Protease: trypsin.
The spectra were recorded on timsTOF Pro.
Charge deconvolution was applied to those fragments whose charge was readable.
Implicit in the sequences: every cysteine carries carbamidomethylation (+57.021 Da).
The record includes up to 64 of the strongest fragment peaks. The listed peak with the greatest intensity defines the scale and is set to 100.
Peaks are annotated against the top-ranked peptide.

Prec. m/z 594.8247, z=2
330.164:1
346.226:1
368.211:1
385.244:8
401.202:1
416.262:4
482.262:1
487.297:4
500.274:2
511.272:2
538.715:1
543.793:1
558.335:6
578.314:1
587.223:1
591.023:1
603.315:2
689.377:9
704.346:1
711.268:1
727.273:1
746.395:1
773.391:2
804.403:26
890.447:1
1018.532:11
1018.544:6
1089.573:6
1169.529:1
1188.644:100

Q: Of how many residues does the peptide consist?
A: 11 residues long.

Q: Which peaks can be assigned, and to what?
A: 1188.64: precursor | 804.40: y8 | 1018.53: y9 | 689.38: y7 | 385.24: b3 | 558.34: y6 | 1089.57: y10 | 416.26: y4 | 487.30: y5 | 500.27: b4 | 773.39: b7 | 401.20: internal AK[+86.0368]D | 482.26: b4-18

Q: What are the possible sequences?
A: VAK[+86.0368]DMAAAAVR - 90%

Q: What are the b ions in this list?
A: b3, b4 and b7.

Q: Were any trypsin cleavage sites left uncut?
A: Count: 0.